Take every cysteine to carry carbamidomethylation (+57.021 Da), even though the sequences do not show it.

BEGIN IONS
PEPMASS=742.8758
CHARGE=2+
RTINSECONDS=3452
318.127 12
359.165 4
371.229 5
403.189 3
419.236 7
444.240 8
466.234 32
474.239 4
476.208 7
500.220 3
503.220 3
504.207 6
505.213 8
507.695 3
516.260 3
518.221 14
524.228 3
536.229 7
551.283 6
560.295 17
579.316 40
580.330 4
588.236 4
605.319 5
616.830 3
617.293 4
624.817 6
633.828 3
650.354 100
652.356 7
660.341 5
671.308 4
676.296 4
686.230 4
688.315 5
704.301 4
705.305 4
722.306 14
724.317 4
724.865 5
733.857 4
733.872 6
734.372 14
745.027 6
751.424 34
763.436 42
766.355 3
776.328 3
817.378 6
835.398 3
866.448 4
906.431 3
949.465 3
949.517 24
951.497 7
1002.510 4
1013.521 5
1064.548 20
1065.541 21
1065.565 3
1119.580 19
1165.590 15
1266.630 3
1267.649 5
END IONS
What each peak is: int TTD 318.13, b4-H2O 403.19, y3 466.23, int TTDW 504.21, b5-H2O 518.22, b5 536.23, y4 579.32, y10-H2O++ 624.82, y10++ 633.83, y5 650.35, y11-H2O++ 660.34, b6-H2O 704.30, b6 722.31, prec-H2O++ 733.87, prec-NH3++ 734.37, y6 763.44, b7-H2O 817.38, b7 835.40, b8 906.43, y7 949.52, y8 1064.55, y9 1165.59, y10 1266.63
Suggested sequence: FATTDWIAIYQR
Probability correct: 99%
PTMs: none
Molecular formula: C70H101N17O19
Calculated monoisotopic mass: 1483.7460 Da
Explained intensity: 60%
Cleavages seen: 8 of 11
Precursor neutral mass: 1483.737 Da
Specificity: one end was not made by the enzyme

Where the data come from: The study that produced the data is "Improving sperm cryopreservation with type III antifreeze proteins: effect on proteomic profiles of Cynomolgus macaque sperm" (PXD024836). The sample: organism: Macaca fascicularis; material: sperm. Digestion of the proteins employed trypsin. The peptides were measured on timsTOF Pro.